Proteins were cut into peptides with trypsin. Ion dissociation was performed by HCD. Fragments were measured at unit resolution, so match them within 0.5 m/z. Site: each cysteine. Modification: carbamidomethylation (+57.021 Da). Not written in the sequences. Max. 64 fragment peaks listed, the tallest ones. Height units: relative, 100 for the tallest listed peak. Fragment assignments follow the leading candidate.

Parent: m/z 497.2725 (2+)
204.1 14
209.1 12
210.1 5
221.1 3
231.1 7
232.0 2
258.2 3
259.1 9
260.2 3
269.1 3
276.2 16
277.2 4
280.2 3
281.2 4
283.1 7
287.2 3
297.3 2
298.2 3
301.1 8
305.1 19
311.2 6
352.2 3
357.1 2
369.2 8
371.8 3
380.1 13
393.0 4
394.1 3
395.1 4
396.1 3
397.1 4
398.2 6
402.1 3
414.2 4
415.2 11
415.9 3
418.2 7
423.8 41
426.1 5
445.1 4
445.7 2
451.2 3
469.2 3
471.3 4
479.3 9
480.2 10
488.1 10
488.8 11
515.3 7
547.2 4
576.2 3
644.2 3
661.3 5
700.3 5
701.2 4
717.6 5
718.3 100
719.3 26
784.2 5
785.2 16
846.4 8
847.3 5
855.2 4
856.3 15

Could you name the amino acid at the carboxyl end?
K (lysine).

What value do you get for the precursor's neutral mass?
In daltons, 992.530, from (m/z − 1.00728) × 2.

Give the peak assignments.
| m/z | ion |
|---|---|
| 204.1 | y2 |
| 418.2 | y4 |
| 547.2 | y5 |
| 718.3 | y7 |
| 846.4 | y8 |
| 423.8 | y8 2+ |
| 276.2 | b2 |
| 576.2 | b5 |
| 287.2 | y3-H2O |
| 700.3 | y7-H2O |
| 258.2 | b2-H2O |
| 259.1 | b2-NH3 |
| 305.1 | y3 or a3 |
| 488.1 | precursor-H2O 2+ |
| 719.3 | y7 13C |

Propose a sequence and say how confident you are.
FKGNELTGK (confident, 99%)

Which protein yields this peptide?
Putative 2-hydroxyacid dehydrogenase YoaD (yoaD, O34815), residues 156 to 164.

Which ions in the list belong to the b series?
b2 and b5.